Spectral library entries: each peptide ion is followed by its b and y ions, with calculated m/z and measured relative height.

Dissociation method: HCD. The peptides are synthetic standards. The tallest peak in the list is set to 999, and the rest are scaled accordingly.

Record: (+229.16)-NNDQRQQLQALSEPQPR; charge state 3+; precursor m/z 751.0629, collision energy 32
573.28  999 = b3; 839.95  999 = y14²⁺; 497.28  749 = y4; 877.95  416 = b13²⁺; 713.36  250 = y6
677.85  166 = b9²⁺; 769.92  166 = b11²⁺; 897.48  166 = y8; 272.17  83 = y2; 429.22  83 = b5²⁺
557.28  83 = b7²⁺; 813.43  83 = b12²⁺; 826.44  83 = y7; 990.51  83 = b15²⁺

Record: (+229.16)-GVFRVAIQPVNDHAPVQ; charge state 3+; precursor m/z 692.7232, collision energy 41
763.44  999 = b12²⁺; 147.08  569 = y1; 550.84  569 = b8²⁺; 343.20  310 = y3; 246.14  270 = y2
648.90  160 = b10²⁺; 705.92  150 = b11²⁺; 486.81  140 = b7²⁺; 599.37  140 = b9²⁺; 1100.68  90 = b8
430.27  70 = b6²⁺; 345.22  60 = b4²⁺; 386.26  60 = b2; 1525.87  60 = b12; 414.23  50 = y4
287.19  40 = b1; 831.97  40 = b13²⁺; 972.62  40 = b7; 533.33  20 = b3; 689.43  20 = b4
859.54  20 = b6; 394.75  10 = b5²⁺

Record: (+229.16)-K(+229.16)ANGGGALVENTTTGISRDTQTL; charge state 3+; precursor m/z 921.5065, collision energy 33
564.35  999 = b8²⁺; 507.81  709 = b7²⁺; 613.88  549 = b9²⁺; 678.41  539 = b10²⁺; 735.43  280 = b11²⁺
1091.57  180 = y10; 1192.62  180 = y11; 990.52  170 = y9; 820.42  140 = y7; 785.95  120 = b12²⁺
472.29  110 = b6²⁺; 1014.61  100 = b7; 1407.71  100 = y13; 1127.69  90 = b8; 1293.66  90 = y12
1536.75  80 = y14; 233.15  70 = y2; 910.47  70 = y17²⁺; 836.48  60 = b13²⁺; 386.76  50 = b3²⁺
933.50  50 = y8; 1226.76  50 = b9; 587.43  40 = b1; 1265.68  40 = b21²⁺; 132.10  30 = y1
329.74  30 = b2²⁺; 443.78  30 = b5²⁺; 733.38  30 = y6; 887.00  30 = b14²⁺; 943.57  30 = b6
972.05  30 = b16²⁺; 1355.80  30 = b10; 1635.82  30 = y15; 294.22  20 = b1²⁺; 415.27  20 = b4²⁺
658.47  20 = b2; 1093.62  20 = b18²⁺; 1151.13  20 = b19²⁺; 1201.66  20 = b20²⁺; 1469.85  10 = b11

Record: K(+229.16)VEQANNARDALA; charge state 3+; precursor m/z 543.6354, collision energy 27
713.88  999 = b11²⁺; 457.33  310 = b2; 678.37  230 = b10²⁺; 770.43  210 = b12²⁺; 586.38  180 = b3
844.43  160 = y8; 915.46  120 = y9; 203.14  80 = y2; 357.72  80 = b4²⁺; 730.38  80 = y7
293.69  60 = b3²⁺; 393.24  60 = b5²⁺; 507.28  40 = b7²⁺; 616.34  40 = y6; 785.47  40 = b5
450.26  30 = b6²⁺; 522.27  30 = y10²⁺; 545.30  30 = y5; 620.85  30 = b9²⁺; 422.72  20 = y8²⁺

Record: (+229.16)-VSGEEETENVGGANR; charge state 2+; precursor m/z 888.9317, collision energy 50
175.12  999 = y1; 602.33  869 = b4; 329.24  839 = b1; 731.38  679 = b5; 416.27  440 = b2
860.42  420 = b6; 473.29  360 = b3; 474.24  230 = y5; 687.35  170 = y7; 417.22  150 = y4
573.31  140 = y6; 289.16  130 = y2; 961.47  120 = b7; 917.44  110 = y9; 360.20  90 = y3
1090.51  50 = b8; 816.40  40 = y8; 1046.49  30 = y10; 1204.55  30 = b9

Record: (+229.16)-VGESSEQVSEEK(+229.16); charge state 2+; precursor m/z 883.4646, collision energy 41
946.47  999 = b7; 376.28  869 = y1; 721.39  859 = y4; 515.30  769 = b3; 329.24  729 = b1
818.41  689 = b6; 505.32  589 = y2; 602.33  390 = b4; 386.26  370 = b2; 820.46  340 = y5
689.37  330 = b5; 1045.54  320 = b8; 634.36  300 = y3; 948.52  190 = y6; 1132.57  150 = b9
1251.63  140 = y9; 1437.69  140 = y11; 1261.61  130 = b10; 1164.59  110 = y8; 1077.56  80 = y7
1390.65  80 = b11; 1380.67  30 = y10

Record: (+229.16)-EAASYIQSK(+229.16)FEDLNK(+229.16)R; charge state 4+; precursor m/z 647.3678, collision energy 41
380.26  999 = y4²⁺; 588.32  370 = b4; 751.38  240 = b5; 175.12  200 = y1; 359.21  190 = b1
501.29  180 = b3; 430.25  130 = b2; 437.77  120 = y5²⁺; 914.48  110 = b12²⁺; 759.50  70 = y4
804.78  70 = b15³⁺; 864.47  70 = b6; 797.97  60 = y9²⁺; 862.00  50 = y10²⁺; 502.29  40 = y6²⁺
718.91  40 = b9²⁺; 743.42  40 = y15³⁺; 266.69  30 = y2²⁺; 323.71  30 = y3²⁺; 575.82  30 = y7²⁺
856.97  30 = b11²⁺; 874.53  30 = y5; 918.54  30 = y11²⁺; 992.53  30 = b7; 1043.59  30 = y13²⁺
1150.64  30 = y7; 575.00  20 = y10³⁺; 612.70  20 = y11³⁺; 646.42  20 = y3; 696.06  20 = y13³⁺
719.74  20 = y14³⁺; 754.45  20 = y8²⁺; 792.45  20 = b10²⁺; 1000.07  20 = y12²⁺; 1114.63  20 = y15²⁺
532.32  10 = y9³⁺; 1003.57  10 = y6; 1028.04  10 = b14²⁺